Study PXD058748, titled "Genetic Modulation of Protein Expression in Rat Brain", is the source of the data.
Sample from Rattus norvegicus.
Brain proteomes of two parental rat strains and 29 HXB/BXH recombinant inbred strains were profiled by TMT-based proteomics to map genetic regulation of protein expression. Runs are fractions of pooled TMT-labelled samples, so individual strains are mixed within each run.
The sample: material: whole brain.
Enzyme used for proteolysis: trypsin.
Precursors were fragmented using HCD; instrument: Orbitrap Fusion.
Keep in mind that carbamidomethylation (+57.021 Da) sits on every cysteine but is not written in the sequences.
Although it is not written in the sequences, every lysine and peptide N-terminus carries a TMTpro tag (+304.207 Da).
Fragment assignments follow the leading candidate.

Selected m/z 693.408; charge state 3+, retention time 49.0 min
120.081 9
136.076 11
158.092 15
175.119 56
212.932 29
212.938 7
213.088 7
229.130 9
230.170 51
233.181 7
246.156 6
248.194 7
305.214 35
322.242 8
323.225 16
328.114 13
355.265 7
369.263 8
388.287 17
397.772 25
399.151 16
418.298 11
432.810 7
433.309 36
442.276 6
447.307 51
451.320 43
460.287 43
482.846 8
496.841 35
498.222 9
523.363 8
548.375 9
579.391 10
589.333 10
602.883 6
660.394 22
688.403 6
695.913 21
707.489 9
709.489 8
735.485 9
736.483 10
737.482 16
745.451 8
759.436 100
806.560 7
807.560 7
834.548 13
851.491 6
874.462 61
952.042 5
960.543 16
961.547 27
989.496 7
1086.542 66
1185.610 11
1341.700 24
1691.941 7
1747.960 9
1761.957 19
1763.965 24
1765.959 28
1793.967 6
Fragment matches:
| m/z | ion |
|---|---|
| 175.119 | y1 +R |
| 246.156 | y2 +A |
| 460.287 | y4 +TL |
| 589.333 | y5 +E |
| 688.403 | y6 +V |
| 759.436 | y7 +A |
| 874.462 | y8 +D |
| 989.496 | y9 +D |
| 1086.542 | y10 +P |
| 1185.610 | y11 +V |
| 1341.700 | y13 +GV |
| 369.263 | b1^2 +K |
| 397.772 | b2^2 +G |
| 447.307 | b3^2 +V |
| 496.841 | b4^2 +V |
| 602.883 | b6^2 +PD |
| 660.394 | b7^2 +D |
| 695.913 | b8^2 +A |
| 745.451 | b9^2 +V |
| 158.092 | y1-NH3 |
| 229.130 | y2-NH3 |
| 442.276 | y4-H2O |
| 851.491 | b11-H2O^2 |
| 213.088 | int PD |
| 328.114 | int PDD |
| 399.151 | int PDDA |
| 498.222 | int PDDAV |
| 305.214 | whole tag |
Top hit: KGVVPDDAVETLAR [very high]
Mods: only the fixed ones
Molecular formula: C79[13C]14H158N20[15N]4O28
Calculated mass: 2077.2028 Da
Explained intensity: 57%
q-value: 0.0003
Protein: Calpastatin (Cast, P27321)
Protein's organism: Rattus norvegicus
Measured neutral mass: 2077.202 Da